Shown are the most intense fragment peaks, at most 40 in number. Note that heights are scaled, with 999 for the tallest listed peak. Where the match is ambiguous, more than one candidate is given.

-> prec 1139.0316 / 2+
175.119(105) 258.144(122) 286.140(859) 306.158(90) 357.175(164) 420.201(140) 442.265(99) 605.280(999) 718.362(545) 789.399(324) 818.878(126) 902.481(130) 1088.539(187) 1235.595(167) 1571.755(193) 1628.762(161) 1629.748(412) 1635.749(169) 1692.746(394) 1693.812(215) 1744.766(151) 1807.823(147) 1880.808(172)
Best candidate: GDILADGPSTDM[Oxidation]GELALGQNMR, 98%
Modifications: oxidation on M12; Formula: C92H153N27O36S2; Theoretical neutral mass: 2276.0413 Da; Error: +3.2 ppm; Cleavages seen: 12 of 21; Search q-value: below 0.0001; Protein: DNA-directed RNA polymerase subunit beta (rpoB, Q51561); Location: 785-806; Measured neutral mass: 2276.049 Da; Stretches of unproven order: G1-I3, L4-D6, P8-D11, G13-E14, G18-Q19
Ion assignments: 175.12 is y1; 258.14 is a3; 286.14 is b3; 306.16 is y2; 357.18 is int LADG; 420.20 is y3; 605.28 is y5; 718.36 is y6; 789.40 is y7; 902.48 is y8; 1088.54 is y10; 1235.60 is y11; 1628.76 is y16-CH4SO; 1635.75 is y15; 1692.75 is y16

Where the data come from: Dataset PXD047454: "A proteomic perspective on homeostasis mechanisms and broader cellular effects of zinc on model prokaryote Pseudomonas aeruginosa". The sample derives from Pseudomonas aeruginosa PAO1. The peptides come from proteins digested with trypsin. Acquisition instrument: Q Exactive.